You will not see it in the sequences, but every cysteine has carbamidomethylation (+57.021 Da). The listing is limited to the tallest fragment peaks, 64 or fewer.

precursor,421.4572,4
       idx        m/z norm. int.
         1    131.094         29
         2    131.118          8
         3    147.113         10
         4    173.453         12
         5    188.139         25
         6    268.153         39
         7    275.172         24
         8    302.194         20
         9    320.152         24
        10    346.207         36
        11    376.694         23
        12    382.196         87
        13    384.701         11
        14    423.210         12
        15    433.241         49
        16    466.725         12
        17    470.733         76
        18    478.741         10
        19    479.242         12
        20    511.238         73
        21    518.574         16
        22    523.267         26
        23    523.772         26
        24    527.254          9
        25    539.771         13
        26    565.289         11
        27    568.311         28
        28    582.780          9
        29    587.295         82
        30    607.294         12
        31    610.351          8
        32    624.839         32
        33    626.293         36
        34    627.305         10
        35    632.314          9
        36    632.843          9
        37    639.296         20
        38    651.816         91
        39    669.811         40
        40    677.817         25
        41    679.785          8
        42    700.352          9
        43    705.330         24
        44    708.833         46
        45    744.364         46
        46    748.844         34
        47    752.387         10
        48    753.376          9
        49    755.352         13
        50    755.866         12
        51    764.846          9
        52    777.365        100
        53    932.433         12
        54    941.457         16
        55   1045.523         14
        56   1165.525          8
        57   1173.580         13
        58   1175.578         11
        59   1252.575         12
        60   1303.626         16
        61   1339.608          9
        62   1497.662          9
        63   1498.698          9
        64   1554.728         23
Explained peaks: z1 (131.094) | c1 (131.118) | y1 (147.113) | c2 (188.139) | z2 (268.153) | c3 (275.172) | z5^2 (320.152) | c4 (346.207) | z6^2 (376.694) | z3 (382.196) | c9^2 (423.210) | c5 (433.241) | c10^2 (466.725) | z8^2 (470.733) | z4 (511.238) | c15^3 (518.574) | c11^2 (523.267) | c11^2 13C (523.772) | y4 (527.254) | z10^2 (582.780) | c12^2 (587.295) | z11^2 (626.293) | z5 (639.296) | c13^2 (651.816) | z12^2 (669.811) | z13^2 (705.330) | c14^2 (708.833) | c8 (744.364) | z14^2 (748.844) | z6 (752.387) | c15^2 (777.365) | c10 (932.433) | c11 (1045.523) | c12 (1173.580)
Best candidate: LGSASSSHTSIQENHK (confidence 99%)
Mass error: -1.4 ppm; Bond coverage: 14 of 15; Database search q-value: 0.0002; Source protein: Calcium/calmodulin-dependent protein kinase type IV (Camk4, P08414); Organism: Mus musculus; Order taken from the database: S7-H8

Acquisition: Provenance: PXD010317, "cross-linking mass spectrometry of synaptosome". Origin (species): Mus musculus. Peptides were produced with trypsin as the protease. Spectra from LTQ Orbitrap Elite, fragmentation method ETD.